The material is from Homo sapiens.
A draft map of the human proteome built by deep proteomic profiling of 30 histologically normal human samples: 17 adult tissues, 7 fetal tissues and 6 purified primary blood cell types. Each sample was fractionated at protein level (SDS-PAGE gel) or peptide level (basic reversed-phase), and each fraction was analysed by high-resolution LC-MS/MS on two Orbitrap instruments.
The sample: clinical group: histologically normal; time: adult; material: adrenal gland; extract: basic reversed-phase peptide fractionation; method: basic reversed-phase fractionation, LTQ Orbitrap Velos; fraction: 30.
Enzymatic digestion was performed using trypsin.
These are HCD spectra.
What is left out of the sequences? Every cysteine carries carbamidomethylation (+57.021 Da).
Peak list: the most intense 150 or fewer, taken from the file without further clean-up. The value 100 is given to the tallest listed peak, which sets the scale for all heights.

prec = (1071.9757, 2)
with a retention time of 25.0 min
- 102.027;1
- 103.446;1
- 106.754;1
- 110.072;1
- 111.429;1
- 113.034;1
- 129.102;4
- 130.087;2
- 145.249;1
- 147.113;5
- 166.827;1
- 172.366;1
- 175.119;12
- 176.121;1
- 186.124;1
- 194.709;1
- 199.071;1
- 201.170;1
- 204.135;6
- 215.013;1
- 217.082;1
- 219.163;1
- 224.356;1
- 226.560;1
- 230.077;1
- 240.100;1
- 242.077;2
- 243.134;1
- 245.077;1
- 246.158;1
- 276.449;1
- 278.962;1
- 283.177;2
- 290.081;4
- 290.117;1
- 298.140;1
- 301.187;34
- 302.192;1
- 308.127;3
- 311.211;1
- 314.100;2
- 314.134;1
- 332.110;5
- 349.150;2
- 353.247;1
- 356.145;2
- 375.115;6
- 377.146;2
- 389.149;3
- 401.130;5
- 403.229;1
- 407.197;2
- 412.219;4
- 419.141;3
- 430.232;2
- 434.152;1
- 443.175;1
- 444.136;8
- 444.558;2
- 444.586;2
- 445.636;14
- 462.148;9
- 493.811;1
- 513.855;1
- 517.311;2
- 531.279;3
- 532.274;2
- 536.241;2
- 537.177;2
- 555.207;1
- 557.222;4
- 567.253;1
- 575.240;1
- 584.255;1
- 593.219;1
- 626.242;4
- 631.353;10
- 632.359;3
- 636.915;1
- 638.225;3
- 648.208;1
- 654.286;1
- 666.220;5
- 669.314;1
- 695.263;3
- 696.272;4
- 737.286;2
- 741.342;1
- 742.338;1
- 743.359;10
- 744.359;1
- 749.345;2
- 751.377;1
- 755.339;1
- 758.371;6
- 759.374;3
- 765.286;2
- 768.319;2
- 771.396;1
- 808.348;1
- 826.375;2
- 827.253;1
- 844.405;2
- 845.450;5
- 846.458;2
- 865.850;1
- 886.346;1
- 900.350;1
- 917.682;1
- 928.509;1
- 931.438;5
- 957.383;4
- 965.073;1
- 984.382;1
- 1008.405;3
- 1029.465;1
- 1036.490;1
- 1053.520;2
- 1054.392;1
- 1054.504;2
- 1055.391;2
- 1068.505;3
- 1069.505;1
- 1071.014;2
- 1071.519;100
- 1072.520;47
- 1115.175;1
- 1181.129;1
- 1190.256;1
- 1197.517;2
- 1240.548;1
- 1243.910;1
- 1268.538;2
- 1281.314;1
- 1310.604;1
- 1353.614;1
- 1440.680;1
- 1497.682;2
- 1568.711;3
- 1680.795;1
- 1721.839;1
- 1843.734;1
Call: (carb)-SEDSIAGSGVEHSTPDTEPGK (0.99)
Mods: carbamylation on the N-terminus
Formula: C86H135N25O39
Theoretical neutral mass: 2141.9349 Da
Intensity explained: 27%
From protein: A-kinase anchor protein 12 (AKAP12, Q02952)
Order not fixed by the main ion series: S1-D3, G7-E11, P15-D16
Assignments: 147.113 [y1], 204.135 [y2], 301.187 [y3], 430.232 [y4], 531.279 [y5], 743.359 [y7], 844.405 [y8], 931.438 [y9], 1068.505 [y10], 1497.682 [y15], 749.345 [y15++], 1568.711 [y16], 375.115 [b3], 462.148 [b4], 129.102 [y1-H2O], 130.087 [y1-NH3], 186.124 [y2-H2O], 283.177 [y3-H2O], 412.219 [y4-H2O], 242.077 [b2-H2O], 444.136 [b4-H2O], 557.222 [b5-H2O], 434.152 [a4], 314.100 [internal-EDS-H2O], 314.134 [internal-TPD], 332.110 [internal-EDS], 443.175 [internal-PDTE], 110.072 [immonium H], 302.192 [y3 iso1], 744.359 [y7 iso1], 1069.505 [y10 iso1]